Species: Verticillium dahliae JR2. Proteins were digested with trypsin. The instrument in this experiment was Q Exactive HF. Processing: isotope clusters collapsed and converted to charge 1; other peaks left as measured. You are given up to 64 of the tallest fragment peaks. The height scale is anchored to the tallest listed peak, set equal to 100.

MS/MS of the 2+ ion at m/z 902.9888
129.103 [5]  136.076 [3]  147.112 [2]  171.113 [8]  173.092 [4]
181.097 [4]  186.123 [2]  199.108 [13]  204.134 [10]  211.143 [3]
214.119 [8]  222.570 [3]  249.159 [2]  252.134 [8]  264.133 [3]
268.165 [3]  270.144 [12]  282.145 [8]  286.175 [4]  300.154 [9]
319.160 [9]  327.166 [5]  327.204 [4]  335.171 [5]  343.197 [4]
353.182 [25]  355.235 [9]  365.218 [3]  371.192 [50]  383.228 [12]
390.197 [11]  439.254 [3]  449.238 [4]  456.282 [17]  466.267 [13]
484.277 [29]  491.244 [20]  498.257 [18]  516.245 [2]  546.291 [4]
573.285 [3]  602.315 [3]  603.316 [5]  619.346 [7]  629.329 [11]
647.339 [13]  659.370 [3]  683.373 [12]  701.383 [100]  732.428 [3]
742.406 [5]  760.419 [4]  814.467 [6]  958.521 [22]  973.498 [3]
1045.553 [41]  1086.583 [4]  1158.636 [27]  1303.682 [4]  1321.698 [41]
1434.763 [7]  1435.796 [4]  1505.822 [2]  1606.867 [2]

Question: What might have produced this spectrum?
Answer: TPTAIYLSGSIPLTADGK
Posterior probability: 99%
Other candidates: nothing close

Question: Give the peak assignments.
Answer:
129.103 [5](y1-H2O)  136.076 [3](imm(Y))  147.112 [2](y1)  171.113 [8](a2)  173.092 [4](TA internal)
181.097 [4](b2-H2O)  186.123 [2](y2-H2O)  199.108 [13](b2)  204.134 [10](y2)  211.143 [3](IP internal)
214.119 [8](?)  222.570 [3](?)  249.159 [2](?)  252.134 [8](PTA-H2O internal)  264.133 [3](?)
268.165 [3](TAI-H2O internal)  270.144 [12](PTA internal)  282.145 [8](b3-H2O)  286.175 [4](TAI internal)  300.154 [9](b3)
319.160 [9](y3)  327.166 [5](?)  327.204 [4](?)  335.171 [5](?)  343.197 [4](a4)
353.182 [25](b4-H2O)  355.235 [9](?)  365.218 [3](?)  371.192 [50](b4)  383.228 [12](PTAI internal)
390.197 [11](y4)  439.254 [3](?)  449.238 [4](TAIY internal)  456.282 [17](a5)  466.267 [13](b5-H2O)
484.277 [29](b5)  491.244 [20](y5)  498.257 [18](PLTAD internal)  516.245 [2](?)  546.291 [4](PTAIY internal)
573.285 [3](?)  602.315 [3](?)  603.316 [5](?)  619.346 [7](a6)  629.329 [11](b6-H2O)
647.339 [13](b6)  659.370 [3](?)  683.373 [12](y7-H2O)  701.383 [100](y7)  732.428 [3](a7)
742.406 [5](b7-H2O)  760.419 [4](b7)  814.467 [6](y8)  958.521 [22](y10)  973.498 [3](b10-H2O)
1045.553 [41](y11)  1086.583 [4](b11-H2O)  1158.636 [27](y12)  1303.682 [4](y13-H2O)  1321.698 [41](y13)
1434.763 [7](?)  1435.796 [4](?)  1505.822 [2](y15)  1606.867 [2](y16)

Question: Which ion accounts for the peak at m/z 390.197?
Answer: The peak at m/z 390.197 is assigned to y4, which represents the last 4 residues (ADGK), charge 1+.